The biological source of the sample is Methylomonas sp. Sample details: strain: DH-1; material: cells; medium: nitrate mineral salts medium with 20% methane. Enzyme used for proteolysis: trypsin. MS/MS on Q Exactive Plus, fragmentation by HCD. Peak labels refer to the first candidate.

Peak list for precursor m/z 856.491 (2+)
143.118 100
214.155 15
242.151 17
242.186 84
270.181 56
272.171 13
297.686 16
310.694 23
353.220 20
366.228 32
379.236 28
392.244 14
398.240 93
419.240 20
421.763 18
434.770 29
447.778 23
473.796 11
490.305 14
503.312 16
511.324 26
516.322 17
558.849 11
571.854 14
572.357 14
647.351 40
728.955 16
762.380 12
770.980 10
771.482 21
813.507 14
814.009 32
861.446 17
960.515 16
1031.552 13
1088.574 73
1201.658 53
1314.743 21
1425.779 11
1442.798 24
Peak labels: 143.118: a1, 398.240: b3, 242.186: a2, 1088.574: y10, 270.181: b2, 1201.658: y11, 647.351: y5, 511.324: b4, 1442.798: y13, 1314.743: y12, 419.240: y3, 861.446: y7, 242.151: int(QI), 960.515: y8, 214.155: int(QI-CO), 272.171: y2, 1031.552: y9, 762.380: y6, 1425.779: y13-NH3
Match: (cam)-IVQIIGAVVDVEFPR [tentative]
Precursor neutral mass: 1710.967 Da